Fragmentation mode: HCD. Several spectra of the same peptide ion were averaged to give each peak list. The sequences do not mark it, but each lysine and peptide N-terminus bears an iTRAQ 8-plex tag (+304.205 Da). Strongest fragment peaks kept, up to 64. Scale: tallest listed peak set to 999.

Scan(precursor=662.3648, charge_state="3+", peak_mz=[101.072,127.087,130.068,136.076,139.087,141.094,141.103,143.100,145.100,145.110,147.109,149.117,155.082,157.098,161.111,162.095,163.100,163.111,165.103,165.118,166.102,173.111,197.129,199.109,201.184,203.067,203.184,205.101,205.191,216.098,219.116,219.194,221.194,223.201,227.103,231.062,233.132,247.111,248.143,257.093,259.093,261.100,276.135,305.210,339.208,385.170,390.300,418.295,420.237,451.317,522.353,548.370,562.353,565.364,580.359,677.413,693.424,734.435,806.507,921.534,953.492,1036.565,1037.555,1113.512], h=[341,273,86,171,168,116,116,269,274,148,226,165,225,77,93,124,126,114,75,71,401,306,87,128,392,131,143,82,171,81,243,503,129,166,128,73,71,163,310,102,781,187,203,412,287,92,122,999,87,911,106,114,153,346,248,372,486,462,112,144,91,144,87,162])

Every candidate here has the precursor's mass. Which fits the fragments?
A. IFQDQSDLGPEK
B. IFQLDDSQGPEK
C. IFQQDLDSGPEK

Answer B: IFQLDDSQGPEK. In terms of matched b and y ions, the counts are 8 for A, 11 for B and 8 for C.

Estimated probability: 99%
Fragment matches: 451.317 y1; 580.359 y2; 677.413 y3; 339.208 y3^2; 734.435 y4; 418.295 b1; 565.364 b2; 693.424 b3; 806.507 b4; 921.534 b5; 1036.565 b6; 562.353 y2-H2O; 390.300 a1; 101.072 Q immonium; 305.210 cleaved tag; 1037.555 b6 isotope